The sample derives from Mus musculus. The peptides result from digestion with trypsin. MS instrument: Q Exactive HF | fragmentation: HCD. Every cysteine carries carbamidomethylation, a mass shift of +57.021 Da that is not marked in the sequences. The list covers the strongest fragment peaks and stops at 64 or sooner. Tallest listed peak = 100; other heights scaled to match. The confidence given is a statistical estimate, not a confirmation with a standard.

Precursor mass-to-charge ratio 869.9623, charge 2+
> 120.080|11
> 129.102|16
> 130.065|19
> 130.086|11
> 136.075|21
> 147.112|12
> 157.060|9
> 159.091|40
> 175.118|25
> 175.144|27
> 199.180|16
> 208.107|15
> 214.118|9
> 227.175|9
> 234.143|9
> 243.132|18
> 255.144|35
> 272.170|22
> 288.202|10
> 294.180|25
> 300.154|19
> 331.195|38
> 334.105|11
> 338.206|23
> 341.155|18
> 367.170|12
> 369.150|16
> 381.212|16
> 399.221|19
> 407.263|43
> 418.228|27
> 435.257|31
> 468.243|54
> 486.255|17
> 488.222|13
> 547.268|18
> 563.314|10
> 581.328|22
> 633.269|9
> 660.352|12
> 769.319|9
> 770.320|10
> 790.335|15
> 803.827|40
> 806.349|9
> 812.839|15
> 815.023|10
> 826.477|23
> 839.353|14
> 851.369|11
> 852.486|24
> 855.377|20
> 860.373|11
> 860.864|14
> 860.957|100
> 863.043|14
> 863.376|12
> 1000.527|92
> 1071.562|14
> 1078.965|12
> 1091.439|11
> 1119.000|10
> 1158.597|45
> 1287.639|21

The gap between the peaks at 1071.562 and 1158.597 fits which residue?
Measured gap 87.035 versus residue mass 87.032: a match to serine (S).

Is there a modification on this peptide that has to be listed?
No modifications to list.

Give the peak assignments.
129.102 → y_1-H2O
130.086 → y_1-NH3
147.112 → y_1
208.107 → b_2-H2O
234.143 → y_2
331.195 → y_3
418.228 → y_4
435.257 → b_4-NH3
547.268 → y_5
563.314 → b_5-H2O
581.328 → b_5
660.352 → y_6
860.957 → precursor-H2O^2
1000.527 → y_10
1071.562 → y_11
1158.597 → y_12
1287.639 → y_13

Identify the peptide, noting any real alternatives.
1. QPLLESAPGSVLESPSK, probability 99%

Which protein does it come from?
Nascent polypeptide-associated complex subunit alpha, muscle-specific form (Naca, P70670), residues 1923 to 1939.

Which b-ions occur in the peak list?
b5.